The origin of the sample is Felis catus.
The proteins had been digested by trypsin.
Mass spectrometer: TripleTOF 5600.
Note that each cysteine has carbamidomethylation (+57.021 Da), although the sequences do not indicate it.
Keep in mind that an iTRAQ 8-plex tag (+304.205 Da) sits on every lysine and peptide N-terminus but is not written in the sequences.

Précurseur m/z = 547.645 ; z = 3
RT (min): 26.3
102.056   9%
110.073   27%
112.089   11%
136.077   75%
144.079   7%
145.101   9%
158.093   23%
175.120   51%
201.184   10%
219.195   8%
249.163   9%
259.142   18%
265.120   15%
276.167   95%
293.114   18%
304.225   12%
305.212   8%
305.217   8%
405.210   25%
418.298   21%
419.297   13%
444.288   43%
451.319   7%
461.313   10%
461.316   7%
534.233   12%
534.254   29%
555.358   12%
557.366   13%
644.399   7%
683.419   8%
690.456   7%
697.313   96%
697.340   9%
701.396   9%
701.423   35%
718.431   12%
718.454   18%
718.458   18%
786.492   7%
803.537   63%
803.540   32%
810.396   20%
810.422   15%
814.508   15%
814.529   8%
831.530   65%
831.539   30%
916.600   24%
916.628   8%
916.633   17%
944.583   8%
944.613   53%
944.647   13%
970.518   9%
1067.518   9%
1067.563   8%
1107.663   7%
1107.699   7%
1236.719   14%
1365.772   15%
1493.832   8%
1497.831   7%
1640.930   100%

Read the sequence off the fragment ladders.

Neutral mass 1639.913 Da (precursor m/z 547.645, 3+).

y ladder from the C-terminus, baseline water + proton = 19.018:
y1 175.120: +156.102 = R
y2 276.167: +101.047 = T
y3 405.210: +129.043 = E
y4 534.254: +129.044 = E
y5 697.313: +163.059 = Y
y6 810.396: +113.083 = L/I
y? 1067.518: +257.122 = a gap (could be A + W, in either order)
From the last y ion to the intact peptide (MH+): 573.40 = a gap (could be L/I + R, after taking off the terminal +304.21, in either order)

In the b series, reading runs from the N-terminus and begins at a proton (1.007):
b1 461.313: +460.306 = R with the terminal +304.21
b? 718.454: +257.141 = a gap (could be R + T, in either order)
b? 831.539: +113.085 = L/I
b? 944.613: +113.074 = L/I
b? 1236.719: +292.106 = a gap (could be E + Y, in either order)
b? 1365.772: +129.053 = E
Remaining mass between the last b ion and MH+ - H2O: 257.14 = a gap (could be R + T, in either order)

The complement of y 1067.518 lies 113.10 from b 461.313: L/I
The complement of y 1067.518 lies 144.04 from b 718.454: a gap (could be G + S, in either order)

Sequence with mass gaps: RL[144.04 Da]LLYEETR. L is written for L/I.

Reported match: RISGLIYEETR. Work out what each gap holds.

SG accounts for the 144.04 gap (calc. 144.053).
Calculated mass 1639.920 Da; observed 1639.913 Da.

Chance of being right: 99%
Fragment annotation: 102.056 is imm. E; 112.089 is imm. R-NH3; 136.077 is imm. Y; 158.093 is y1-NH3; 175.120 is y1; 259.142 is y2-NH3; 265.120 is int YE-CO; 276.167 is y2; 293.114 is int YE; 305.212 is intact tag; 405.210 is y3; 461.313 is b1; 534.254 is y4; 557.366 is b2-NH3; 644.399 is b3-NH3; 690.456 is a4; 697.313 is y5; 701.423 is b4-NH3; 718.454 is b4; 803.540 is a5; 810.396 is y6; 814.508 is b5-NH3; 831.539 is b5; 916.628 is a6; 944.613 is b6; 1067.518 is y9; 1107.699 is b7; 1236.719 is b8; 1365.772 is b9; 1640.930 is precursor